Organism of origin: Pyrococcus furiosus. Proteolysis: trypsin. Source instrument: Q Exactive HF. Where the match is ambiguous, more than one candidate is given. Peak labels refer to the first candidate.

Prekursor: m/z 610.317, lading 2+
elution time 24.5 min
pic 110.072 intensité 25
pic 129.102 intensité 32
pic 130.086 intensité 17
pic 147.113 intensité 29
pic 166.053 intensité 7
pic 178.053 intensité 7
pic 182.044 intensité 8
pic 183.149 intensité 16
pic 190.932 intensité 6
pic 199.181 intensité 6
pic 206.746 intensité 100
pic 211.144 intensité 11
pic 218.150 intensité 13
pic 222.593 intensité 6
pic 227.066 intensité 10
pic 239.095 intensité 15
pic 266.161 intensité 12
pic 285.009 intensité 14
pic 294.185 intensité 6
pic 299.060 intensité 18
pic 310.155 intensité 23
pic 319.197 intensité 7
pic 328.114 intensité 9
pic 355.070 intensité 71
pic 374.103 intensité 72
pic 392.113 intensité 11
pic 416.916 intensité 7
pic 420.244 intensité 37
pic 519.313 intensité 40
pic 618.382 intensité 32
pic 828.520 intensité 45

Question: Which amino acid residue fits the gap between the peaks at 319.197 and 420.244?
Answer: Gap 101.047: threonine (T), residue mass 101.048.

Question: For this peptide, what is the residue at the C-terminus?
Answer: K (lysine).

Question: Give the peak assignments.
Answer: 147.113 [y1], 218.150 [y2], 319.197 [y3], 420.244 [y4], 519.313 [y5], 618.382 [y6], 828.520 [y8], 392.113 [b3], 129.102 [y1-H2O], 130.086 [y1-NH3], 227.066 [b2-H2O], 328.114 [b3-CH4SO], 374.103 [b3-H2O], 183.149 [PL-CO internal], 211.144 [PL internal]

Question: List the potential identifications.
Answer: EDM[Oxidation]PLVVTTAK
ID confidence: 99%

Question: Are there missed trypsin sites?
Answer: There are none.

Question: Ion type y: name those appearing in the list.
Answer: y1, y2, y3, y4, y5, y6 and y8.

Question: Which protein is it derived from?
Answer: Probable Brix domain-containing ribosomal biogenesis protein (PF2010, Q8TZI2), residues 103 to 113.